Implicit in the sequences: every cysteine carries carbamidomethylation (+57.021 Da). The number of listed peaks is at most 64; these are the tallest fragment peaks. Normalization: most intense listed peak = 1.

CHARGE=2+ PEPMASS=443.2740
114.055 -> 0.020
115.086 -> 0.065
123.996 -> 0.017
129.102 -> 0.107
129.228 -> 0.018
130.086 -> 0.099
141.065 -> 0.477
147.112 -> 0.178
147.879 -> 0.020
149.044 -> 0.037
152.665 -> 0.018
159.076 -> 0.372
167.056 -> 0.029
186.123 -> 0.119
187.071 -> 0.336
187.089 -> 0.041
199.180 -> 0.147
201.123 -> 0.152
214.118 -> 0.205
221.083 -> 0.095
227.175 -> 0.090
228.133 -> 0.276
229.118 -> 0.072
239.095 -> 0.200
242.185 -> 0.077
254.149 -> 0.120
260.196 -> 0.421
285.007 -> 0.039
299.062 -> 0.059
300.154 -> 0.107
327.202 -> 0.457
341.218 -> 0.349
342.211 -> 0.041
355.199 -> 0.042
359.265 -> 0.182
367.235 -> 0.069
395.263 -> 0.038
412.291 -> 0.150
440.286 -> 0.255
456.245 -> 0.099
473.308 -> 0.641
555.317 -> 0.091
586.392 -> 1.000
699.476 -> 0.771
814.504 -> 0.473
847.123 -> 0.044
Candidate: ADLLNVLK, near certain
Chemical formula: C40H72N10O12; Calculated monoisotopic mass: 884.5331 Da; Error: +0.4 ppm; Backbone bonds with an ion: 7 of 7; Protein match: Phosphate acetyltransferase (pta, P65862); Taxon: Staphylococcus aureus; Measured neutral mass: 884.533 Da; Order taken from the database: none
Peak annotations: y1-H2O 129.102; y1-NH3 130.086; y1 147.112; a2 159.076; internal NV-CO 186.123; b2 187.071; internal LL-CO 199.180; internal DL-CO 201.123; internal NV 214.118; internal LL 227.175; internal LN 228.133; internal DL 229.118; y2-H2O 242.185; y2 260.196; b3 300.154; internal LNV 327.202; internal LLN 341.218; y3 359.265; internal LLNV 440.286; internal DLLN 456.245; y4 473.308; y5 586.392; y6 699.476; y7 814.504

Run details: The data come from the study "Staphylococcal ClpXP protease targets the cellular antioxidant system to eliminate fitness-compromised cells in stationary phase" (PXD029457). The sample under study is from Staphylococcus aureus. enzyme=trypsin. For these measurements the instrument was Orbitrap Fusion Lumos.